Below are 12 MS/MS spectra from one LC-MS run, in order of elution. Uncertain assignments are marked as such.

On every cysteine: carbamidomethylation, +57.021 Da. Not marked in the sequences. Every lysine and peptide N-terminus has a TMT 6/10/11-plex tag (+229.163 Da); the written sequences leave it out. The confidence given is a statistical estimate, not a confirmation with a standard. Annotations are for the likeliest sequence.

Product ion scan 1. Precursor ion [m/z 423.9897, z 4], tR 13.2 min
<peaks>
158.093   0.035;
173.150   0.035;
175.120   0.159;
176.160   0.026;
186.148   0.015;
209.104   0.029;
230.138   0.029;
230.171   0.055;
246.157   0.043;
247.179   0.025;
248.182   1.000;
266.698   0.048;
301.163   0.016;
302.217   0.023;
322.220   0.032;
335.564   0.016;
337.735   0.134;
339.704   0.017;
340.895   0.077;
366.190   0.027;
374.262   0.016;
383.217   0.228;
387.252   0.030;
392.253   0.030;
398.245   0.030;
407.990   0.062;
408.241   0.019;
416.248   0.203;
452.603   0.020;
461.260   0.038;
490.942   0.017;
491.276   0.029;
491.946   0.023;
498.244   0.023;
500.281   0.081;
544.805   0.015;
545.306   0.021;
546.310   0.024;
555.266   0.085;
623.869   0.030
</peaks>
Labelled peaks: -
Top hit: unknown

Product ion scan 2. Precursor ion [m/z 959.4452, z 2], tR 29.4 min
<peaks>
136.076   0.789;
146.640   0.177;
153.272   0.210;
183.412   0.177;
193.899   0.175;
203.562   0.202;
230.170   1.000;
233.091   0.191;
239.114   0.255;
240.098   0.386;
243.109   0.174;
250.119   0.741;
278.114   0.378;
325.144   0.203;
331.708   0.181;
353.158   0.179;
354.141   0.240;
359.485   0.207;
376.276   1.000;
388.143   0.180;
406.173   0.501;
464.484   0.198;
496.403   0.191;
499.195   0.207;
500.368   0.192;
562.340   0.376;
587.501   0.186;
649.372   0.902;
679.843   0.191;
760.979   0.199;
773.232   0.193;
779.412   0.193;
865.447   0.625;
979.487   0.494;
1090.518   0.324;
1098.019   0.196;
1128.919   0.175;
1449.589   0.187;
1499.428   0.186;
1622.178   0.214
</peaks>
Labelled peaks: -
Top hit: unidentified

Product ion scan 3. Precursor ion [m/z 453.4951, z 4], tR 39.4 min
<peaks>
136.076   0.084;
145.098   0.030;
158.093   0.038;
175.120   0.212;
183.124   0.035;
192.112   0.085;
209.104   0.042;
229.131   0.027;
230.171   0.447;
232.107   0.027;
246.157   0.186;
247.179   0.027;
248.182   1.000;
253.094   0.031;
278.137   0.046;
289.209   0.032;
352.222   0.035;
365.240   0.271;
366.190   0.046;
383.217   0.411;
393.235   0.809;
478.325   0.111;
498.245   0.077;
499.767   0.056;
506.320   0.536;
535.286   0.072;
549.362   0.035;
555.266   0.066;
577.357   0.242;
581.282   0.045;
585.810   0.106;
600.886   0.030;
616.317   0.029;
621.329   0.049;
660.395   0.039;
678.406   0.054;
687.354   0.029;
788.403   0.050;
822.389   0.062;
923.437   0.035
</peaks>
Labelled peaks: -
Top hit: none found

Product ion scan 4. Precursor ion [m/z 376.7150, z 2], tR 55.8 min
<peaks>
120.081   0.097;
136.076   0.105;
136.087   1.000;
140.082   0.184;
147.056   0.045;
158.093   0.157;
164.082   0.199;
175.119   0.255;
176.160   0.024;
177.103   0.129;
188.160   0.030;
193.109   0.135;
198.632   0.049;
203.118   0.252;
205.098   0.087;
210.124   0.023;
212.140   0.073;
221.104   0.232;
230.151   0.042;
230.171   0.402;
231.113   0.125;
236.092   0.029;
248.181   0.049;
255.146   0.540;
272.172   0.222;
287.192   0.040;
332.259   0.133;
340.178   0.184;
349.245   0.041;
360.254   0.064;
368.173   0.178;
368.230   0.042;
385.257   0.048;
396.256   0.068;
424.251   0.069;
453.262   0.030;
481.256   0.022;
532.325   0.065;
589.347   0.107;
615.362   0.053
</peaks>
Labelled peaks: -
Top hit: no confident match

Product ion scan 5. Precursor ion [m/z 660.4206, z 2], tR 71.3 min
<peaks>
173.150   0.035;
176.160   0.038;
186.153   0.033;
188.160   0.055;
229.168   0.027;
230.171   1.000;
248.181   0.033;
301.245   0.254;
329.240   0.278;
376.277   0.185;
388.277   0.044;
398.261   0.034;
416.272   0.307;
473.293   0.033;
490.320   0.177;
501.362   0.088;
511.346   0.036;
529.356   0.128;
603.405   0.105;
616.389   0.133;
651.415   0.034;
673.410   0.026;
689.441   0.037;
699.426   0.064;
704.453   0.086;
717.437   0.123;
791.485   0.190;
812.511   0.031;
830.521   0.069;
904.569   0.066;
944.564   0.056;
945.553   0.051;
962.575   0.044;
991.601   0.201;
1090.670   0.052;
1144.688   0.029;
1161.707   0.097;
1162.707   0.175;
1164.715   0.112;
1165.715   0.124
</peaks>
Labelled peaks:
230.171 → whole tag
416.272 → b2
329.240 → b1
301.245 → a1
991.601 → y7
791.485 → y5
376.277 → y1
490.320 → y2
616.389 → b4
529.356 → b3
717.437 → b5
603.405 → y3
501.362 → a3
704.453 → y4
830.521 → b6
904.569 → y6
699.426 → b5-H2O
944.564 → b7
388.277 → a2
689.441 → a5
511.346 → b3-H2O
398.261 → b2-H2O
651.415 → p-H2O++
473.293 → y2-NH3
812.511 → b6-H2O
Top hit: VSISTLNK
Assignment confidence: 95%
Modified residues: only the fixed ones
Molecular formula: C53[13C]8H108N12[15N]2O17
Theoretical neutral mass: 1318.8226 Da
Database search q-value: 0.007

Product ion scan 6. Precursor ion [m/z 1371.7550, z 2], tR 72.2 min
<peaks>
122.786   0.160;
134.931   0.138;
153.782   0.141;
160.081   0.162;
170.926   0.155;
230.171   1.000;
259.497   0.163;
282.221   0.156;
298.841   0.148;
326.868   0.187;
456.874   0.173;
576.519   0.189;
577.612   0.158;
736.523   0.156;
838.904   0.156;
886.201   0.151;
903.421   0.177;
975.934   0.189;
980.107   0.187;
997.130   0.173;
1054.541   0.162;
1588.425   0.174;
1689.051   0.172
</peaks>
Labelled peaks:
230.171 → whole tag
1054.541 → y9
Top hit: EEQKM[+15.9949]QLLTLVQSMFLSSR
Assignment confidence: 45%
Not ruled out: EEQKMQLLTLVQSM[+15.9949]FLSSR (confidence 15%)

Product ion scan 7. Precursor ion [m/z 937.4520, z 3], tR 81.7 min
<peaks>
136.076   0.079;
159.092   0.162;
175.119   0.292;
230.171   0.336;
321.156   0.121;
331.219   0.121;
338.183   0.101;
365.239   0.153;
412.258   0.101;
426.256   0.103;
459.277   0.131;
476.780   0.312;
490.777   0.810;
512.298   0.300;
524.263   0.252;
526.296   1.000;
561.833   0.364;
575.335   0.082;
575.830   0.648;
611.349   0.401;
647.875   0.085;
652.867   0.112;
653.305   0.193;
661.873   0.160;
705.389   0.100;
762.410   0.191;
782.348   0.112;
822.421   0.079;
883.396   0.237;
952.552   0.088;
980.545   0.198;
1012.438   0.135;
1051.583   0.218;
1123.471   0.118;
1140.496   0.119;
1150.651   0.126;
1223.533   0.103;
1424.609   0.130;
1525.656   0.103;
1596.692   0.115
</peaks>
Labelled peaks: -
Top hit: no confident match

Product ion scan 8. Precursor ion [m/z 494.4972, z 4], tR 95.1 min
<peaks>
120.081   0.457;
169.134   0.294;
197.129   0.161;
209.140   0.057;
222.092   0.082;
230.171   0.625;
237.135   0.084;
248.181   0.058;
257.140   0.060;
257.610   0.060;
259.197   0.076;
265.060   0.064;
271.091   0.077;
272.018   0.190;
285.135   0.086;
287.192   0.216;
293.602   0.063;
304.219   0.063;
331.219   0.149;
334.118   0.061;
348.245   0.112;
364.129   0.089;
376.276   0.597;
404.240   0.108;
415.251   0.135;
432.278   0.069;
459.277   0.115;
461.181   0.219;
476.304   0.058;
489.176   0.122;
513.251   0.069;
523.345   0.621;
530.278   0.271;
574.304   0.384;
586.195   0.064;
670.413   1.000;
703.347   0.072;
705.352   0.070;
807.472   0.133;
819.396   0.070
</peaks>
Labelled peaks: -
Top hit: unknown

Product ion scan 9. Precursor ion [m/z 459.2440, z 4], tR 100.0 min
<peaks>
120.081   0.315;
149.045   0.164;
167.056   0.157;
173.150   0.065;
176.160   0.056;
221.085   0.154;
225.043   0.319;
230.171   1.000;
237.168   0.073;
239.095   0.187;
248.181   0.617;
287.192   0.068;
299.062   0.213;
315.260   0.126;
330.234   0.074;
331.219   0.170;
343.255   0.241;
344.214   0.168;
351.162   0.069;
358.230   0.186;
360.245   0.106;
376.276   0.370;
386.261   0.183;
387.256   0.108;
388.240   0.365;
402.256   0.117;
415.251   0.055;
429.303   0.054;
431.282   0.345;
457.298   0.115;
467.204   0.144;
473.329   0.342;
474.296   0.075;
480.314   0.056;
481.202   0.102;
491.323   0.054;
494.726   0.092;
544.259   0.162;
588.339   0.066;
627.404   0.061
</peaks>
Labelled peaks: -
Top hit: not identified

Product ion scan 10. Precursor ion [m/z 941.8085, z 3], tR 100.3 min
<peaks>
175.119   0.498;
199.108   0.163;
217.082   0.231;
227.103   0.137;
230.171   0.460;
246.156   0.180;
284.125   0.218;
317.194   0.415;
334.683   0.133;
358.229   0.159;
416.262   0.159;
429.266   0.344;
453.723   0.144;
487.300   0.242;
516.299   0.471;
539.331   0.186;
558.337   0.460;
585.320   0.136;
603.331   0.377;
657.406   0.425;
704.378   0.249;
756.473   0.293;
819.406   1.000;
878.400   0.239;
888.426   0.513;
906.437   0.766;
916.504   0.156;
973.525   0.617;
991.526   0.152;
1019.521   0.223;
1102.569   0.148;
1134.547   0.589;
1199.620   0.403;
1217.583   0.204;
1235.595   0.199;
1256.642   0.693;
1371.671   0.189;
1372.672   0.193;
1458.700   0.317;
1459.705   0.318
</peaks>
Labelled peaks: -
Top hit: not identified

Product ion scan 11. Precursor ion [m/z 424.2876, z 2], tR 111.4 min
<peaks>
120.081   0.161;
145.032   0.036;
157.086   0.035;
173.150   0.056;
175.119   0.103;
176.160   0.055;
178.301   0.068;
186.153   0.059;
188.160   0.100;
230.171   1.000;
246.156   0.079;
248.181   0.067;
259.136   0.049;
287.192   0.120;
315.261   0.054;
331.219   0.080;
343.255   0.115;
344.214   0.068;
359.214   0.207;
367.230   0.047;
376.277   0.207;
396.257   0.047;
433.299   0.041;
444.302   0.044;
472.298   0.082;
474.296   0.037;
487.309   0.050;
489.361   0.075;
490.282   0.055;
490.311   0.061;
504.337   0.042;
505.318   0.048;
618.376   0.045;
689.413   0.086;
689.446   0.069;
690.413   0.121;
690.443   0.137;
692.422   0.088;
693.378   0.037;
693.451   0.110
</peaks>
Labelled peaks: -
Top hit: not identified

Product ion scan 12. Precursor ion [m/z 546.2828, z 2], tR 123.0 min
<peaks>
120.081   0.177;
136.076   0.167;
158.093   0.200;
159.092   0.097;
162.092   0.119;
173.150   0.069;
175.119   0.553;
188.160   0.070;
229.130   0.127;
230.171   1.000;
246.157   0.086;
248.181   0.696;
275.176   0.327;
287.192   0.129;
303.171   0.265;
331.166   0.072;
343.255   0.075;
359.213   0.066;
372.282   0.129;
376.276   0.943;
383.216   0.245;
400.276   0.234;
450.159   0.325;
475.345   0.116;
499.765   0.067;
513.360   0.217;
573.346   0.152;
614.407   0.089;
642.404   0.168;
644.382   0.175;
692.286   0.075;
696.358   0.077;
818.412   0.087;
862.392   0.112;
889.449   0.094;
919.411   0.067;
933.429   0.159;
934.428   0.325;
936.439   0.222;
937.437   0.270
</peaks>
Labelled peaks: -
Top hit: no confident match

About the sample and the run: Organism: Mus musculus. Mouse model of Parkinson disease expressing A53T alpha-synuclein was compared with the same model carrying a mild mitochondrial protein import clogger (Ant1 mutant). Detergent-insoluble fractions of spinal cord were analysed by TMT proteomics to find co-aggregating mitochondrial proteins. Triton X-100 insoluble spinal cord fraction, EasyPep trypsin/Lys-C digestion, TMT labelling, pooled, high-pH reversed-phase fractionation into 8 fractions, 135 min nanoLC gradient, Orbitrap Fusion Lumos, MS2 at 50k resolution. Recorded for this sample: material: spinal cord, Triton X-100 insoluble fraction; extract: 0.5% Triton X-100 insoluble fraction. The sample was digested using trypsin. Spectrometer: Orbitrap Fusion Lumos.